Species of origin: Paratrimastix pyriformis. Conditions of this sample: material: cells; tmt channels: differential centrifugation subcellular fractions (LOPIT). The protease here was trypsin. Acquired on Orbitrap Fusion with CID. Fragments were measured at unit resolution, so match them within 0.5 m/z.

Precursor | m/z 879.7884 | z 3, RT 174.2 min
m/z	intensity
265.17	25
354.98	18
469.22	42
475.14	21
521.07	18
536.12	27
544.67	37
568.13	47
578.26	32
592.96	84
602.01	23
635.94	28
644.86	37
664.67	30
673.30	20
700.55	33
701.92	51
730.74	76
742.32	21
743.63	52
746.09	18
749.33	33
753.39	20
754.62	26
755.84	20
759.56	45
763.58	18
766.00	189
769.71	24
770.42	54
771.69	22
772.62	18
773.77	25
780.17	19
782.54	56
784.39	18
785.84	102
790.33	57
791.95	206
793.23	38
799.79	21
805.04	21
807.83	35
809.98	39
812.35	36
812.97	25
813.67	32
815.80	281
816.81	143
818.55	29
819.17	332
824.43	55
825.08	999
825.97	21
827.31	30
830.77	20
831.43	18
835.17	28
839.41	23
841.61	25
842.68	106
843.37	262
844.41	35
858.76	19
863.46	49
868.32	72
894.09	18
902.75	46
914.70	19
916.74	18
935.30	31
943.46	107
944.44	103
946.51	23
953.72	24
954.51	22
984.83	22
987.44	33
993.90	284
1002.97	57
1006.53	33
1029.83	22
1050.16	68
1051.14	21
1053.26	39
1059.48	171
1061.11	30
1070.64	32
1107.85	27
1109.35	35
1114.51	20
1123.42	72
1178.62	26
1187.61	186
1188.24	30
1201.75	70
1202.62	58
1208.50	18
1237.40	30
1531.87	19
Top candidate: [+229.1629]-LEDGDVETLSGGGATATTVLQQVF
Assignment confidence: fairly high, 90%
Modifications: a TMT 6/10/11-plex tag on the N-terminus | Theoretical neutral mass: 2636.3384 Da | Error: +1.9 ppm | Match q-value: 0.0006 | Protein: Nucleolar 27S pre-rRNA processing Urb2/Npa2 C-terminal domain-containing protein (PAPYR_2978, A0ABQ8USQ2) | Protein positions: 363-386 | Species: Paratrimastix pyriformis | Observed mass: 2636.343 Da | Specificity: one end was not made by the enzyme
Explained peaks: 265.17 (y2), 1006.53 (y9), 1178.62 (y11), 759.56 (b5), 987.44 (b7), 1201.75 (b9), 701.92 (b12^2), 766.00 (b14^2), 1059.48 (b20^2), 825.08 (b23^3), 843.37 (b16-H2O^2 or b16-NH3^2), 993.90 (b19-H2O^2 or b19-NH3^2), 1202.62 (b9+i)